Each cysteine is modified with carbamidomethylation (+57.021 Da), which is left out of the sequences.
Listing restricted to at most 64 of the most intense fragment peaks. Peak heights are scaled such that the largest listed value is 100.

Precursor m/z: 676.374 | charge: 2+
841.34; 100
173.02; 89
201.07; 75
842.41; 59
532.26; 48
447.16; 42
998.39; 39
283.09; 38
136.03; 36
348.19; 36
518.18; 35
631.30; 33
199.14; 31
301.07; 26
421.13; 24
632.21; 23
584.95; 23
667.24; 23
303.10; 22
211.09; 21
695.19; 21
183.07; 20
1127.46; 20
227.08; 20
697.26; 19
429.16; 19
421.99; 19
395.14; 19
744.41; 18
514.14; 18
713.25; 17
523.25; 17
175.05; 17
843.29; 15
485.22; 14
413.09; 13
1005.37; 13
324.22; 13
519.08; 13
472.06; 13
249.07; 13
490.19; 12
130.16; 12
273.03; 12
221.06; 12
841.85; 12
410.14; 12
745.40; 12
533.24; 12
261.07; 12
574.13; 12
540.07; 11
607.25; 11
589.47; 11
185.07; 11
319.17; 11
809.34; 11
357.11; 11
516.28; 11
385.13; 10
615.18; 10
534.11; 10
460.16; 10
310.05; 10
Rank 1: SIFYPILAHYK
ID confidence: confident
Competing matches: none close
PTMs: none | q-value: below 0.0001 | Protein: Polysaccharide pyruvyl transferase domain-containing protein (Tery_3237, Q10ZH2) | Location: 242-252 | Species: Trichodesmium erythraeum
Identified fragments:
immonium Y 136.03
a2 173.02
b2-H2O 183.07
b2 201.07
y2 310.05
b3 348.19
y3-H2O 429.16
y3 447.16
y4 518.18
y4+i 519.08
y5 631.30
prec-H2O²⁺ 667.24
y6 744.41
y7 841.34

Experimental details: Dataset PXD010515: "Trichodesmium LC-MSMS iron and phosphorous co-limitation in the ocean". The sample comes from Trichodesmium erythraeum IMS101. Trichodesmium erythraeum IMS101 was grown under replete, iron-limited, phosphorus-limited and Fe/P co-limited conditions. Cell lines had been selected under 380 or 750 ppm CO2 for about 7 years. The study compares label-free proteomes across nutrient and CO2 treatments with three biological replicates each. Sample conditions: strain: IMS101. The digest was prepared with trypsin. The mass spectrometer was Orbitrap Fusion. Fragment tolerance: 0.5 m/z.